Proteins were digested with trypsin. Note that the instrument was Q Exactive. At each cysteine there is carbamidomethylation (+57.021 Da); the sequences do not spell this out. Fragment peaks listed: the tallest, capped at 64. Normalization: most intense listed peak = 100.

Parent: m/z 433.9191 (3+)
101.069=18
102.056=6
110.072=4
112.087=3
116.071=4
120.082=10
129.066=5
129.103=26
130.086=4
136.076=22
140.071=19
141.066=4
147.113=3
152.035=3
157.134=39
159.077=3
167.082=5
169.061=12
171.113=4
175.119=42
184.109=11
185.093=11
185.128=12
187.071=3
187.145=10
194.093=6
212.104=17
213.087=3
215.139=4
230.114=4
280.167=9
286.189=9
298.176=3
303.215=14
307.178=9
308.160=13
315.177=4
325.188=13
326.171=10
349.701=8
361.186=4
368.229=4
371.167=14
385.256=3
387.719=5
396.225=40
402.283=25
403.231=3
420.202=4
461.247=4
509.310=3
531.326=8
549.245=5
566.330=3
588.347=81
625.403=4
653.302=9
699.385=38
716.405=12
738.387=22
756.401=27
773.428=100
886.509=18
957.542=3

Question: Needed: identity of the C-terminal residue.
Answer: R, that is, arginine.

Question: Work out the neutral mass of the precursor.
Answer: In daltons, 1298.735, from (m/z − 1.00728) × 3.

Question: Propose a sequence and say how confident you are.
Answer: QTLAIGQGEVKR
Certainty: 99%

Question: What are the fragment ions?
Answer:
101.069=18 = a1
102.056=6 = immonium E
110.072=4 = none
112.087=3 = immonium R-NH3
116.071=4 = none
120.082=10 = none
129.066=5 = none
129.103=26 = none
130.086=4 = none
136.076=22 = none
140.071=19 = none
141.066=4 = none
147.113=3 = none
152.035=3 = none
157.134=39 = int LA-CO
159.077=3 = int GE-CO
167.082=5 = none
169.061=12 = int GE-H2O
171.113=4 = int IG
175.119=42 = y1
184.109=11 = none
185.093=11 = none
185.128=12 = int LA
187.071=3 = int GE
187.145=10 = int TL-CO
194.093=6 = none
212.104=17 = b2-H2O
213.087=3 = b2-NH3
215.139=4 = int TL
230.114=4 = b2
280.167=9 = none
286.189=9 = y2-NH3
298.176=3 = none
303.215=14 = y2
307.178=9 = none
308.160=13 = none
315.177=4 = none
325.188=13 = b3-H2O
326.171=10 = b3-NH3
349.701=8 = y6-H2O²⁺
361.186=4 = none
368.229=4 = none
371.167=14 = none
385.256=3 = y3-NH3
387.719=5 = none
396.225=40 = b4-H2O
402.283=25 = y3
403.231=3 = none
420.202=4 = none
461.247=4 = none
509.310=3 = b5-H2O
531.326=8 = y4
549.245=5 = none
566.330=3 = b6-H2O
588.347=81 = y5
625.403=4 = none
653.302=9 = none
699.385=38 = y6-NH3
716.405=12 = y6
738.387=22 = none
756.401=27 = y7-NH3
773.428=100 = y7
886.509=18 = y8
957.542=3 = y9

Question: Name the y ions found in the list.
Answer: y1, y2, y3, y4, y5, y6, y7, y8 and y9.

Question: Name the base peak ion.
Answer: The peak at m/z 773.428 comes from y7, that is, the last 7 residues (GQGEVKR), charge 1+.

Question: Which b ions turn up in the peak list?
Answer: b2.